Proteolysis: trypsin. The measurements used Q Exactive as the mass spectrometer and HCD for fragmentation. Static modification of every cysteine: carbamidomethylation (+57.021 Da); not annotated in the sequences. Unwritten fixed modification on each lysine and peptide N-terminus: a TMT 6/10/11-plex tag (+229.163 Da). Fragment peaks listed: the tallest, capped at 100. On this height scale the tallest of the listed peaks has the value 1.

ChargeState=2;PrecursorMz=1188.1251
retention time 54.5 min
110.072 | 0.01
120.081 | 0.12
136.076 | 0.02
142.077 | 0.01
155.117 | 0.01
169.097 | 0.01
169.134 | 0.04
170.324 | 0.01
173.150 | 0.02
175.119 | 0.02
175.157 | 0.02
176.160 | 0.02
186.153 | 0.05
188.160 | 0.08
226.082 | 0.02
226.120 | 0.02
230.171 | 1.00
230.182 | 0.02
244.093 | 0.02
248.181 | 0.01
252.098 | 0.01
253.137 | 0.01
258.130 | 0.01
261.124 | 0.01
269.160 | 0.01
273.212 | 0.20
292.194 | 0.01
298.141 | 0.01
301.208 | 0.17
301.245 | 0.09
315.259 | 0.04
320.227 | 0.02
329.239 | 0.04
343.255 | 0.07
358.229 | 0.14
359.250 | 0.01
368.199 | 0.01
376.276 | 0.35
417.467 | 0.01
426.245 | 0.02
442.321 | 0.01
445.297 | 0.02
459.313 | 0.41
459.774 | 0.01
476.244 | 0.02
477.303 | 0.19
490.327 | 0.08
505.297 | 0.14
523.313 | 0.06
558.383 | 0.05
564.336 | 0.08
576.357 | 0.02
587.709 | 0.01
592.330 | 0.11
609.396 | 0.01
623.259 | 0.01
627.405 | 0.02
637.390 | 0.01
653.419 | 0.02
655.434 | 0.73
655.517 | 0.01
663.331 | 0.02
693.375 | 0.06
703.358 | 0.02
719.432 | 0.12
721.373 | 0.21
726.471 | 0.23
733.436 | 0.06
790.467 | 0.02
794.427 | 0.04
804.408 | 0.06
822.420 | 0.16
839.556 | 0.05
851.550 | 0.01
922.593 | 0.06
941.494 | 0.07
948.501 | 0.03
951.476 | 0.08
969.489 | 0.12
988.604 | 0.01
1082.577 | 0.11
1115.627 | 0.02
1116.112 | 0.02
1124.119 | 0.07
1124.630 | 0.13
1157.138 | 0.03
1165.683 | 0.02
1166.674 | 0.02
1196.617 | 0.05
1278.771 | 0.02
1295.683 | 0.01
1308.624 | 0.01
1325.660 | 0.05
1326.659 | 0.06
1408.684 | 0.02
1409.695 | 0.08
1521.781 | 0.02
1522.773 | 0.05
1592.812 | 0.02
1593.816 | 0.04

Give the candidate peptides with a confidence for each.
AGFSETFLNEM(ox)IAPVM(ox)K
Probability correct: 99%

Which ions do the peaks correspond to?
imm(F) = 120.081 | cleaved tag = 230.171 | a1 = 273.212 | b1 = 301.208 | b2 = 358.229 | y1-NH3 = 359.250 | y1 = 376.276 | y2-CH4SO = 459.313 | a3 = 477.303 | b3 = 505.297 | y2 = 523.313 | y3-CH4SO = 558.383 | a4 = 564.336 | b4 = 592.330 | y4-CH4SO = 655.434 | a5 = 693.375 | b5-H2O = 703.358 | y4 = 719.432 | b5 = 721.373 | y5-CH4SO = 726.471 | y5 = 790.467 | a6 = 794.427 | b6-H2O = 804.408 | b6 = 822.420 | y6-CH4SO = 839.556 | a7 = 941.494 | b7-H2O = 951.476 | b7 = 969.489 | b8 = 1082.577 | y8-CH4SO = 1115.627 | b9 = 1196.617 | b10-NH3 = 1308.624 | b10 = 1325.660 | b10 13C = 1326.659 | b12-CH4SO = 1521.781 | b13-CH4SO = 1592.812

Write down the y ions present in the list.
y1, y2, y4 and y5.

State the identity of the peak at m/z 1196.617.
The annotation at m/z 1196.617 is b9, which stands for the first 9 residues (AGFSETFLN), charge 1+.

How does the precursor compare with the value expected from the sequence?
The error is +1.6 ppm relative to the theoretical m/z of 1188.1232.

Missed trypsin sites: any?
Count: 0.